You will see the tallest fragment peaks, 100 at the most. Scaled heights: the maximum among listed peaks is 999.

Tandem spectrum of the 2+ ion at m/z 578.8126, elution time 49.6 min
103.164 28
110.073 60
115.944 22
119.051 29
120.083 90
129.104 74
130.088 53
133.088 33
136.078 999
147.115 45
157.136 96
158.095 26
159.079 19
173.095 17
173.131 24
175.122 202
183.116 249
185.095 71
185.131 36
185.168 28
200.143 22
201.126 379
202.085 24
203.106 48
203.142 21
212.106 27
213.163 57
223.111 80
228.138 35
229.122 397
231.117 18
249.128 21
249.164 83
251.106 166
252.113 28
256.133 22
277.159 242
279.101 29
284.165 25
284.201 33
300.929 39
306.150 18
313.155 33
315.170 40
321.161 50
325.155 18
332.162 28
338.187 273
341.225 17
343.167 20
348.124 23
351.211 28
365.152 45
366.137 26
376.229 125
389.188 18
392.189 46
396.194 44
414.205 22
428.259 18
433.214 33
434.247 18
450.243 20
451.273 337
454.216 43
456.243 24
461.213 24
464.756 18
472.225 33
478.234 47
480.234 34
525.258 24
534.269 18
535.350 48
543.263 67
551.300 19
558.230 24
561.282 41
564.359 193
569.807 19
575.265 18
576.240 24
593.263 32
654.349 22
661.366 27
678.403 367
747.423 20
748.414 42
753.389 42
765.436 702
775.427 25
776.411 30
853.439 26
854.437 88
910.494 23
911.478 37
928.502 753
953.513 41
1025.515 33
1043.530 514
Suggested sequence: LDYSNLIYR (prob. 0.99)
Precursor error: +15.7 ppm
Bond coverage: 8 of 8
Protein match: Cytosine-specific methyltransferase (MX635_10185, A0AAW8RAS8)
Protein positions: 274-282
Identified fragments: 175.122 y1, 338.187 y2, 451.273 y3, 564.359 y4, 678.403 y5, 765.436 y6, 928.502 y7, 464.756 y7(2+), 1043.530 y8, 229.122 b2, 392.189 b3, 593.263 b5, 158.095 y1-NH3, 321.161 y2-NH3, 434.247 y3-NH3, 747.423 y6-H2O, 748.414 y6-NH3, 910.494 y7-H2O, 911.478 y7-NH3, 456.243 y7-NH3(2+), 1025.515 y8-H2O, 461.213 b4-H2O, 576.240 b5-NH3, 201.126 a2, 569.807 precursor-H2O(2+), 200.143 int NL-CO, 202.085 int SN, 223.111 int YS-CO, 228.138 int NL, 249.164 int IY-CO, 251.106 int YS, 277.159 int IY, 279.101 int DY, 315.170 int SNL, 341.225 int NLI, 348.124 int DYS-H2O, 365.152 int YSN, 366.137 int DYS, 428.259 int SNLI, 478.234 int YSNL, 136.078 Imm-Y

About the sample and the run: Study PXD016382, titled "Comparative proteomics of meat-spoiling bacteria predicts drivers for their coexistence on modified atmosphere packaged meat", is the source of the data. Recorded for this sample: material: bacterial cells; medium: meat simulation medium; time: exponential growth phase. Digestion: trypsin. Measured on Q Exactive HF-X (HCD).